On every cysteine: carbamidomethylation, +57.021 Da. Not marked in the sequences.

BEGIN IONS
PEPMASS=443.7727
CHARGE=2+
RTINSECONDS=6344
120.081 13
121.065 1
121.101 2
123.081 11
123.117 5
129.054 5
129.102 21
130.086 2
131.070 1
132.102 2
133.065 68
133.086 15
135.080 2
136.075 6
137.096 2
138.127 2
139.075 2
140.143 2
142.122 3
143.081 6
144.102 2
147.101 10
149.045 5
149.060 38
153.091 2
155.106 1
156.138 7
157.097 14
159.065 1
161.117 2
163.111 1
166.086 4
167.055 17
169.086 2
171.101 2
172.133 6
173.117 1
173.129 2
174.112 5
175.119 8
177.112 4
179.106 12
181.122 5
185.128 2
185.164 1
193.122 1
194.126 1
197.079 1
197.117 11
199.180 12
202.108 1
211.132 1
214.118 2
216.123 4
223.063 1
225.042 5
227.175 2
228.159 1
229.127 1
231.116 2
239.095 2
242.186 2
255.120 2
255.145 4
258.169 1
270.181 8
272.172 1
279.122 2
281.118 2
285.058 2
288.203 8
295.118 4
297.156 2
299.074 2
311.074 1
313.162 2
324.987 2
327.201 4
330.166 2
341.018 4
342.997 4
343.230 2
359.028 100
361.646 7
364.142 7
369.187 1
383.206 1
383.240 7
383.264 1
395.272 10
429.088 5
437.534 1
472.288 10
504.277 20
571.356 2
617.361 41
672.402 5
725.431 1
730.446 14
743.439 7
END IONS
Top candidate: [Carbamyl]-LIISELR
Estimated probability: 85%
Modified residues: carbamylation on the N-terminus; Elemental formula: C39H71N11O12; Explained intensity: 20%; Bond coverage: 5 of 6; Order not shown by the fragments: S4-E5
Fragment assignments: 129.102 -> a1, 157.097 -> b1, 175.119 -> y1, 242.186 -> a2, 270.181 -> b2, 288.203 -> y2, 330.166 -> int ISE, 383.264 -> b3, 504.277 -> y4, 617.361 -> y5, 730.446 -> y6

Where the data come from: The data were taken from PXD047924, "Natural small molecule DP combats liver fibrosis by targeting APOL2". Sample from Homo sapiens. Sample conditions: strain: LX-2; material: hepatic stellate cells (live-cell labeling); comparison: 10 µM DP-PT probe versus no-probe control. The protein sample was treated with trypsin for digestion. MS instrument: Q Exactive | fragmentation: HCD.